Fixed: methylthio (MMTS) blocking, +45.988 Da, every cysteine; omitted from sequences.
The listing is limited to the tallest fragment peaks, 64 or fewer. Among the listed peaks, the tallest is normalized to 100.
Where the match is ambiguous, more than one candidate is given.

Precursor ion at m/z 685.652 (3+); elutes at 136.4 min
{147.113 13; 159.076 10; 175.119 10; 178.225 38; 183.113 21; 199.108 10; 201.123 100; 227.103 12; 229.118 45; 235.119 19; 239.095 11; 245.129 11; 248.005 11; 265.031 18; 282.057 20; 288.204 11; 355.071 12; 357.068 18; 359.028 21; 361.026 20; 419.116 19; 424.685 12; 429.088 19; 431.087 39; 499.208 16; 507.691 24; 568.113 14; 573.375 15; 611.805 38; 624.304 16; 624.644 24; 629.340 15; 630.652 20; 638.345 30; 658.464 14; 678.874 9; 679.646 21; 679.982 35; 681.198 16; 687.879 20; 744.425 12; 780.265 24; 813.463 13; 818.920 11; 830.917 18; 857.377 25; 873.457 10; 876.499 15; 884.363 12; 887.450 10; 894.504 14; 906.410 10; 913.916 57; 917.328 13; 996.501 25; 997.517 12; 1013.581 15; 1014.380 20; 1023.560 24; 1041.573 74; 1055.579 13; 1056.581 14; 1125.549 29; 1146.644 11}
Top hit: EVLADRPLFPHVLCHNC
Certainty: near certain
Modifications: only the fixed ones; Formula: C89H139N25O23S4; Monoisotopic mass: 2053.9358 Da; Share of listed intensity explained: 55%; Backbone bonds with an ion: 10 of 16; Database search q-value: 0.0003; Protein match: Heterogeneous nuclear ribonucleoprotein U (Hnrnpu, Q8VEK3); Position in protein: 413-429; Taxon: Mus musculus; Termini: one end was not made by the enzyme; Stretches of unproven order: E1-V2, A4-L8, N16-C17
Annotated peaks: 201.123 a2+, 1041.573 b9+, 913.916 y15++, 229.118 b2+, 679.982 parent-NH3+++, 638.345 b11++, 857.377 y14++, 1023.560 b9-H2O+, 780.265 y6+, 507.691 y8++, 679.646 parent-H2O+++, 282.057 y2+, 687.879 b12++, 1014.380 y8+, 235.119 int(PH), 419.116 y3+, 265.031 y2-NH3+, 681.198 y5+, 1013.581 a9+, 876.499 b8-H2O+, 629.340 b11-H2O++, 568.113 y4+, 894.504 b8+, 917.328 y7+, 744.425 b13++, 818.920 b14++, 245.129 int(FP), 887.450 b15++, 678.874 b12-H2O++

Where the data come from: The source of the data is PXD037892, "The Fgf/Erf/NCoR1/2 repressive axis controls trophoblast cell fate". Sample: Mus musculus. Anti-FLAG M2 co-immunoprecipitation from nuclear extracts of Tbl1x-3xFlag trophoblast stem cells; on-bead trypsin/LysC digestion; nano RSLC coupled to Orbitrap Fusion Lumos or Q Exactive HF. Sample details: strain: TSGFP trophoblast stem cell line; material: trophoblast stem cells; genotype: Tbl1x-3xFlag overexpression; treatment: PD0325901; dose: 3 µM; extract: anti-FLAG co-immunoprecipitation of nuclear extract, on-bead digest; method: Orbitrap Fusion Lumos. Proteolysis was carried out with trypsin. Tandem mass spectra were obtained by HCD.